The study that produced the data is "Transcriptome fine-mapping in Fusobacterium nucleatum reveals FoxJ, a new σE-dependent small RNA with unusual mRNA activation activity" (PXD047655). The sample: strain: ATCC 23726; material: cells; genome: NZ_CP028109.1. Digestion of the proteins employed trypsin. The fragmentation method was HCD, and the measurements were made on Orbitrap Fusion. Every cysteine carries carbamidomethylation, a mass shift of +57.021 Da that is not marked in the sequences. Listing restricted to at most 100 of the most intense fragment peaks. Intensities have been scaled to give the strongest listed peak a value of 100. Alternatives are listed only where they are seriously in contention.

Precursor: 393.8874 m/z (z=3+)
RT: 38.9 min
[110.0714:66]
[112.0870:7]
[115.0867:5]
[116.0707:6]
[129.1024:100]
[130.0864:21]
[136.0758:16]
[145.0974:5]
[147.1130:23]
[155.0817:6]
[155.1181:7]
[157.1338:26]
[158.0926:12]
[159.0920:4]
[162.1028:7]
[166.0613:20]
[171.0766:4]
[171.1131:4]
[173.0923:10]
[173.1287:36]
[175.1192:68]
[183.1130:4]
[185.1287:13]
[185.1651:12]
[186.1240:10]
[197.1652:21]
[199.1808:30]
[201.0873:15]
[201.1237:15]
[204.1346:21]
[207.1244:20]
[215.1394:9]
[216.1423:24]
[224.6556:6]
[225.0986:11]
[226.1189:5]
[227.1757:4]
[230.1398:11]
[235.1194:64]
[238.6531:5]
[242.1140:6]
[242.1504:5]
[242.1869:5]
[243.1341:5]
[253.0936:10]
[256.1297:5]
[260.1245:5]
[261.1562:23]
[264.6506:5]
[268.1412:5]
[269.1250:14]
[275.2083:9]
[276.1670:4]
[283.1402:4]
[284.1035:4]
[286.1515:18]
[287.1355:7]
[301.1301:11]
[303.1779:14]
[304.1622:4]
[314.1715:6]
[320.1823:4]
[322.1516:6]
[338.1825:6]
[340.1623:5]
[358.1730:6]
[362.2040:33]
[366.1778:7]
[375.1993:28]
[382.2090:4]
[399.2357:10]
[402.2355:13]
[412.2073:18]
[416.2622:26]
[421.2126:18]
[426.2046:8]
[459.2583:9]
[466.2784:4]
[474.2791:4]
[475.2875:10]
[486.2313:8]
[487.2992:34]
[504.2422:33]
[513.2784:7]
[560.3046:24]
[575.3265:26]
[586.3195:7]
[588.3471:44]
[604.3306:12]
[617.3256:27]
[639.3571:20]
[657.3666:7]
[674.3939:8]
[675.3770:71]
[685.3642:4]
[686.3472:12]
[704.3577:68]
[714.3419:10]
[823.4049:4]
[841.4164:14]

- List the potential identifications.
  KIPHSLEAER (prob. 0.99)

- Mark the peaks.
  175.12 (y1), 304.16 (y2), 375.20 (y3), 504.24 (y4), 617.33 (y5), 704.36 (y6), 841.42 (y7), 421.21 (y7++), 242.19 (b2), 238.65 (b4++), 158.09 (y1-NH3), 286.15 (y2-H2O), 287.14 (y2-NH3), 358.17 (y3-NH3), 486.23 (y4-H2O), 686.35 (y6-H2O), 823.40 (y7-H2O), 412.21 (y7-H2O++), 230.14 (b4-NH3++), 314.17 (int(LEA)), 322.15 (int(PHS)), 338.18 (int(HSL)), 110.07 (imm H), 112.09 (imm R-NH3)
Further peaks fit a co-eluting peptide: LSTALQR [z=2] - 201.12 (b2), 303.18 (y2), 416.26 (y3), 487.30 (y4), 588.35 (y5), 675.38 (y6)